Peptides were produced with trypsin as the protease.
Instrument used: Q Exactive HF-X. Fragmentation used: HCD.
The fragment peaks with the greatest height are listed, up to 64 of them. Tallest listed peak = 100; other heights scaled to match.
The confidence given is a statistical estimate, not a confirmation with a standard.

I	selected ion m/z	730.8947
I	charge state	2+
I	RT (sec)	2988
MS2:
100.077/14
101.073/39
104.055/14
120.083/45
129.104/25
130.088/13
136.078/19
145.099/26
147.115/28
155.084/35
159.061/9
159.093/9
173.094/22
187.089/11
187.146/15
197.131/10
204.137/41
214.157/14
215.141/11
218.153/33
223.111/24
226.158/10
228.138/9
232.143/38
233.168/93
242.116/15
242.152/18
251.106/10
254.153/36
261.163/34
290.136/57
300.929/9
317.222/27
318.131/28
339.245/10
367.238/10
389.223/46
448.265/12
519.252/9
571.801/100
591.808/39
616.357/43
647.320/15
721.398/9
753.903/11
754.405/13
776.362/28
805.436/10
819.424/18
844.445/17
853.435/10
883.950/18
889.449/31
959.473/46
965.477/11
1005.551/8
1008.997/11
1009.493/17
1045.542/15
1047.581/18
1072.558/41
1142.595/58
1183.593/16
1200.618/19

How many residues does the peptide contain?
It has 13 residues.

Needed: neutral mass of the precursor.
A neutral mass of 1459.775 Da follows from (m/z − 1.00728) × 2.

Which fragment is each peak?
- a2, 233.168
- y9, 959.473
- b3, 389.223
- immonium F, 120.083
- y6, 616.357
- y10, 1072.558
- y2, 204.137
- y11-H2O²⁺, 591.808
- immonium Q, 101.073
- b2, 261.163
- y1, 147.115
- y3, 317.222
- y1-H2O, 129.104
- y11, 1200.618
- y8, 844.445
- y11-NH3, 1183.593
- immonium M, 104.055
- y1-NH3, 130.088
- y4, 448.265

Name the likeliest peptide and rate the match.
FIQIDNNPAMLGK (0.99)

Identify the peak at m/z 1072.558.
m/z 1072.558 is identified as y10, representing the last 10 residues (IDNNPAMLGK), charge 1+.

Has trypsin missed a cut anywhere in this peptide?
Missed cleavages: none.

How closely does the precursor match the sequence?
The m/z should be 730.8819 in theory, so the error is +17.5 ppm.

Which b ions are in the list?
b2 and b3.